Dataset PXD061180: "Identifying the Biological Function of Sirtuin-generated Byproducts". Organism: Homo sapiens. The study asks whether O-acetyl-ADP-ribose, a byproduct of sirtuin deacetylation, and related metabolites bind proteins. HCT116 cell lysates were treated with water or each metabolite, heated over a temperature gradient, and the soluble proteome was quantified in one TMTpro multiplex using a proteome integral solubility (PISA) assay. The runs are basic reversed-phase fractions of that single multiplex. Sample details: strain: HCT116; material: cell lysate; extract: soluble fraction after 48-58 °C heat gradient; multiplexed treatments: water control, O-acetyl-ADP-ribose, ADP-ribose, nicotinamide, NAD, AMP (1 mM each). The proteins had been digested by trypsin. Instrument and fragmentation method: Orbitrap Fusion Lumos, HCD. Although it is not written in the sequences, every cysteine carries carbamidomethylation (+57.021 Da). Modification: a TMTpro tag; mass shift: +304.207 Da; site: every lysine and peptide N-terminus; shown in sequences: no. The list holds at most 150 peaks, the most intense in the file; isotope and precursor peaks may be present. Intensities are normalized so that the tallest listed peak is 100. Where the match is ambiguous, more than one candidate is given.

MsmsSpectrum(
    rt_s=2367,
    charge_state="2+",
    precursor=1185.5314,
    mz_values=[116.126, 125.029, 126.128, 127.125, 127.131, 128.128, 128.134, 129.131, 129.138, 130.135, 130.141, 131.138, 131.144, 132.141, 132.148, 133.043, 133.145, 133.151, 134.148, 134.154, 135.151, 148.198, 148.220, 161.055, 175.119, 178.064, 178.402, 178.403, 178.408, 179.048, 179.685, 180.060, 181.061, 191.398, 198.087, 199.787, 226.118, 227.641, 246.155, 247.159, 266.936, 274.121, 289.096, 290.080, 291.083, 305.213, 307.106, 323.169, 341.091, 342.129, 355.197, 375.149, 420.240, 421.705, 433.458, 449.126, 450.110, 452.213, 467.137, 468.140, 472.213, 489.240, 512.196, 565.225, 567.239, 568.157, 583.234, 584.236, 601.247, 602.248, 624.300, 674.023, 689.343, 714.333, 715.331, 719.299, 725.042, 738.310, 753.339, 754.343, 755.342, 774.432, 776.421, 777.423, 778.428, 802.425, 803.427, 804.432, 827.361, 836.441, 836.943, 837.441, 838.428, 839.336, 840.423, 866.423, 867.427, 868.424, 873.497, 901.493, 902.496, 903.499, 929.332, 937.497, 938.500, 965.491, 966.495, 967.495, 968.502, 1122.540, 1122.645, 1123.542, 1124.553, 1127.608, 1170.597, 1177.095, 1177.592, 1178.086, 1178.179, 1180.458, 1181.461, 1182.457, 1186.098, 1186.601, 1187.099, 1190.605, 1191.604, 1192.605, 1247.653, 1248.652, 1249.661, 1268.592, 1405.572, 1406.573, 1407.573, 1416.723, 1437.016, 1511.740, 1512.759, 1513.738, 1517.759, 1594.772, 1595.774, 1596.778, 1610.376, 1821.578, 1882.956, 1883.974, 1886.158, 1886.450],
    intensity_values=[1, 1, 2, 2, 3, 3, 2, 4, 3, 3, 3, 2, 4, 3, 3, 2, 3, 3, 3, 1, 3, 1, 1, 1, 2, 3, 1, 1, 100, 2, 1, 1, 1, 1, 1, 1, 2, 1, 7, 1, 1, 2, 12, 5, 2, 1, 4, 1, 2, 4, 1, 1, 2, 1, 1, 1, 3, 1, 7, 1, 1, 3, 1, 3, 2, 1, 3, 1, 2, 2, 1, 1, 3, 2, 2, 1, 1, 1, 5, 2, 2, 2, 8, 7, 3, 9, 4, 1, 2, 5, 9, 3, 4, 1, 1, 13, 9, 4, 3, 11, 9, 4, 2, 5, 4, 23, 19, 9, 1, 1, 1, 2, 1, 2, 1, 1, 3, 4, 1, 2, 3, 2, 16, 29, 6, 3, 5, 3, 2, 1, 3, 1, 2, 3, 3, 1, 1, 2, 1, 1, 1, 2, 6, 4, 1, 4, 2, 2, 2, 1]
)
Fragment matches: 965.491: b6, 966.495: b6 M+1, 866.423: b5, 289.096: y2-H2O, 901.493: b6-CH4SO, 967.495: b6 M+2, 902.496: b6-CH4SO M+1, 867.427: b5 M+1, 802.425: b5-CH4SO, 467.137: y3, 753.339: b4, 290.080: y2-NH3, 937.497: a6, 868.424: b5 M+2, 342.129: internal-PED, 938.500: a6 M+1, 129.131: tag reporter, 307.106: y2, 131.144: tag reporter, 803.427: b5-CH4SO M+1, 838.428: a5, 903.499: b6-CH4SO M+2, 450.110: y3-NH3, 1407.573: y12 M+2, 689.343: b4-CH4SO, 134.148: tag reporter, 1190.605: b8, 132.141: tag reporter, 129.138: tag reporter, 133.145: tag reporter, 133.151: tag reporter, 127.131: tag reporter, 128.128: tag reporter, 132.148: tag reporter, 130.135: tag reporter, 1406.573: y12 M+1, 130.141: tag reporter, 135.151: tag reporter, 489.240: internal-M[Oxidation]ELV, 179.048: y1, 126.128: tag reporter, 601.247: internal-PEDSTA, 754.343: b4 M+1, 128.134: tag reporter, 420.240: b1, 1180.458: y10, 567.239: internal-PQPED, 127.125: tag reporter, 131.138: tag reporter, 291.083: y2-NH3 M+1, 755.342: b4 M+2, 1405.572: y12, 133.043: imm C(cam), 452.213: internal-PQPE, 449.126: y3-H2O, 375.149: internal-DSTA, 804.432: b5-CH4SO M+2, 624.300: b3, 839.336: y7, 323.169: internal-PQP, 134.154: tag reporter, 468.140: y3 M+1, 305.213: tag ion, 968.502: b6 M+3
Top hit: DGM[Oxidation]ELVPQPEDSTAICQC (confident)
Modified residues: oxidation on M3 | Chemical formula: C90[13C]7H157N23[15N]2O37S3 | Calculated monoisotopic mass: 2369.0510 Da | Mass error: -1.2 ppm | Bonds covered: 10 of 17 | From protein: Protein O-glucosyltransferase 3 (POGLUT3, Q7Z4H8) | Location: 480-497 | Termini: one end was not made by the enzyme | Residues the ladder does not order: G2-M3, P7-Q8, P9-D11, S12-I15